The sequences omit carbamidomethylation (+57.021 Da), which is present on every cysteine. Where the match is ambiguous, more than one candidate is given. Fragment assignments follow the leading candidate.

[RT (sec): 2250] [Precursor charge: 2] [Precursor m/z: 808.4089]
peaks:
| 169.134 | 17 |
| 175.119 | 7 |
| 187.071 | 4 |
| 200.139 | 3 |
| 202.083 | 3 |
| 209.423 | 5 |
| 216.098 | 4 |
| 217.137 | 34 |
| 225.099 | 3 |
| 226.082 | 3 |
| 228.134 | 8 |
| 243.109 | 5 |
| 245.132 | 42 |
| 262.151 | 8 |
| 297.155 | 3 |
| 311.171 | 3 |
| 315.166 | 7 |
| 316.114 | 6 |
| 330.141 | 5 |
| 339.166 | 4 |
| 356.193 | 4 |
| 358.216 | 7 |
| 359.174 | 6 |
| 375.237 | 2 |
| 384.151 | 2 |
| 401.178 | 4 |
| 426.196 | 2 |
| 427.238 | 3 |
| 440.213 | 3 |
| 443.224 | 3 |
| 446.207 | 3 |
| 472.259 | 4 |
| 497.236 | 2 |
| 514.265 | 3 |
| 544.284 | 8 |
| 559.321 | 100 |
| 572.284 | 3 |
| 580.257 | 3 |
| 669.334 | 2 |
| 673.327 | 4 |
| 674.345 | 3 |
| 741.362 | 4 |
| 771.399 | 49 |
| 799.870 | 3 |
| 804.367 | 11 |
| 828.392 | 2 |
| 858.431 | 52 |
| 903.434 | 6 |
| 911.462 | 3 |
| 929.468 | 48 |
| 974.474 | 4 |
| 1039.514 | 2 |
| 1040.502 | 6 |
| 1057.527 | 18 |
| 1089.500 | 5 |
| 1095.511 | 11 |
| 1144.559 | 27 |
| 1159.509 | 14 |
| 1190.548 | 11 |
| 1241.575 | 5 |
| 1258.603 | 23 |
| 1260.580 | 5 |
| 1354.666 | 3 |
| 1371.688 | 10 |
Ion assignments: 175.119 y1, 262.151 y2, 375.237 y3, 559.321 y5, 674.345 y6, 771.399 y7, 858.431 y8, 929.468 y9, 1057.527 y10, 1144.559 y11, 1258.603 y12, 1371.688 y13, 245.132 b2, 358.216 b3, 472.259 b4, 1241.575 b12, 1354.666 b13, 911.462 y9-H2O, 1039.514 y10-H2O, 1040.502 y10-NH3, 669.334 b6-H2O, 741.362 b7-NH3, 828.392 b8-NH3, 217.137 a2, 200.139 LN-CO internal, 202.083 NS internal, 216.098 SQ internal, 228.134 LN internal, 297.155 LNS-H2O internal, 315.166 LNS internal, 330.141 NSQ internal, 359.174 MLN internal, 401.178 NSQA internal, 443.224 LNSQ internal, 446.207 MLNS internal
Ranked matches:
* LMLNSQASPDPSLSR, very strong
Modified residues: none
Elemental formula: C67H114N20O24S
Error: -0.2 ppm
Backbone bonds with an ion: 12 of 14
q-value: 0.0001
Protein: Sll0318 protein (sll0318, Q57473)
Position in protein: 196-210
Protein's organism: Synechocystis sp.
Stretches of unproven order: L1-M2, P11-S12

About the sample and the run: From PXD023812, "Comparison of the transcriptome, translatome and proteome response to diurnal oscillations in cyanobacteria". The biological source of the sample is Synechocystis sp. PCC 6803 substr. GT-I. Conditions of this sample: strain: PCC 6803 substrain GT-I; material: cells; medium: BG-11; setting: turbidostat photobioreactor, artificial day-night light regime, 7% CO2. Protease: trypsin. Fragmentation was carried out by HCD, with Q Exactive HF as the instrument.